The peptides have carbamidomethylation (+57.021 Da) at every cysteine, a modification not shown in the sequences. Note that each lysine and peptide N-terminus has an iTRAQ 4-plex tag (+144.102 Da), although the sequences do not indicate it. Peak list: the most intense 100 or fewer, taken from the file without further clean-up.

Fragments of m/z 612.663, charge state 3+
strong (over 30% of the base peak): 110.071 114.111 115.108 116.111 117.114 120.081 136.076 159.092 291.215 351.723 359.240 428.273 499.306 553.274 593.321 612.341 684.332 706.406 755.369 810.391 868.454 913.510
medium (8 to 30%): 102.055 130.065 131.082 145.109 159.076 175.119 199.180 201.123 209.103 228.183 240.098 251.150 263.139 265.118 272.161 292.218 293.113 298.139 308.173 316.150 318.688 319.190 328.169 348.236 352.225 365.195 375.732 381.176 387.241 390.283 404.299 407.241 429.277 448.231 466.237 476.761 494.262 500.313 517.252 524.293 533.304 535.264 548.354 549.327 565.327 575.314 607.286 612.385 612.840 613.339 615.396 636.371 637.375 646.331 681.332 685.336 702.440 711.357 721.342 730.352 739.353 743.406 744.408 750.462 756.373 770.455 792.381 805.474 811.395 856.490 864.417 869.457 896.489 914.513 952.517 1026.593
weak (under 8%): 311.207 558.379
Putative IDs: {"GYTSWAIGLS[Dehydrated]VTDLAR": 0.65, "GYTSWAIGLSVT[Dehydrated]DLAR": 0.10, "GYTSWAIGLSVTD[Dehydrated]LAR": 0.10}
The doubt is over which residue is modified.
Protein: L-lactate dehydrogenase C chain (Ldhc, P00342) | Species: Mus musculus | Neutral mass: 1834.967 Da
Peak labels under the best match: 175.119 -> y1; 359.240 -> y3; 575.314 -> y5; 743.406 -> y7; 856.490 -> y8; 913.510 -> y9; 1026.593 -> y10; 365.195 -> b2; 466.237 -> b3; 553.274 -> b4; 739.353 -> b5; 810.391 -> b6; 896.489 -> y9-NH3; 448.231 -> b3-H2O; 535.264 -> b4-H2O; 721.342 -> b5-H2O; 792.381 -> b6-H2O; 711.357 -> a5; 298.139 -> internal VTD-H2O; 316.150 -> internal VTD; 136.076 -> immonium Y; 159.092 -> immonium W; 145.109 -> intact tag; 114.111 -> reporter; 115.108 -> reporter; 116.111 -> reporter; 117.114 -> reporter; 744.408 -> y7 M+1; 811.395 -> b6 M+1; 914.513 -> y9 M+1

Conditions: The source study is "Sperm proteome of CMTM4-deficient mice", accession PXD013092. The biological material was derived from Mus musculus. Conditions of this sample: material: sperm; itraq mix: Cmtm4 knockout and wild type. Proteins were cut into peptides with trypsin. Instrument of acquisition: Q Exactive.